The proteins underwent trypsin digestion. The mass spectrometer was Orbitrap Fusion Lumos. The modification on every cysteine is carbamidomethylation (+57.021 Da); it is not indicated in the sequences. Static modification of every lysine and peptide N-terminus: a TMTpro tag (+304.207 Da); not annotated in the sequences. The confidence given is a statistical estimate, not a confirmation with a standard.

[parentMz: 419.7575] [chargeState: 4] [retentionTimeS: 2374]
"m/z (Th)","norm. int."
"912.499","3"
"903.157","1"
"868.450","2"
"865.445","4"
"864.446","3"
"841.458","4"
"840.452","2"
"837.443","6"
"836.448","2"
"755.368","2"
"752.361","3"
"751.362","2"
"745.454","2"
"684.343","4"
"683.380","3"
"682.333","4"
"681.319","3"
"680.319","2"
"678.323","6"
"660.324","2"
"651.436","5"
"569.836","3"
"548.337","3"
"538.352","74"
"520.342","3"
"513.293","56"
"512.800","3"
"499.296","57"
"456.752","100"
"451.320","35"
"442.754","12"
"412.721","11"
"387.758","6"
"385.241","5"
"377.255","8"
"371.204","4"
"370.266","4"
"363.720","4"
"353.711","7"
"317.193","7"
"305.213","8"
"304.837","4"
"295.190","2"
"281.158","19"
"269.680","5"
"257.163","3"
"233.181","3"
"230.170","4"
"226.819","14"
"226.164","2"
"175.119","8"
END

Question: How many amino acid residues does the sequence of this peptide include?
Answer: 9 residues.

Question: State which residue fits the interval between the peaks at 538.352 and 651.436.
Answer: The match is leucine or isoleucine (L/I): gap 113.084, residue mass 113.084.

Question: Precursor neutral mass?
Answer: Evaluating 4 × (m/z − 1.00728) gives 1675.001 Da.

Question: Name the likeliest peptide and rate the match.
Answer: QRHDALISK
Confidence in the match: very high

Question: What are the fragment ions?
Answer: y1^2 226.164 | y2^2 269.680 | b4^3 281.158 | b2^2 295.190 | b5^3 304.837 | whole tag 305.213 | b3^2 363.720 | ALIS internal 385.241 | b4-17^2 412.721 | y1 451.320 | b5^2 456.752 | b6^2 513.293 | y2-18 520.342 | y2 538.352 | b7^2 569.836 | y3 651.436 | b4 841.458 | b5 912.499

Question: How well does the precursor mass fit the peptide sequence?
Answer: Calculated m/z: 419.7579; error: -1.0 ppm.

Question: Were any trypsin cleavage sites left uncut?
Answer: 1 left uncut: after R2.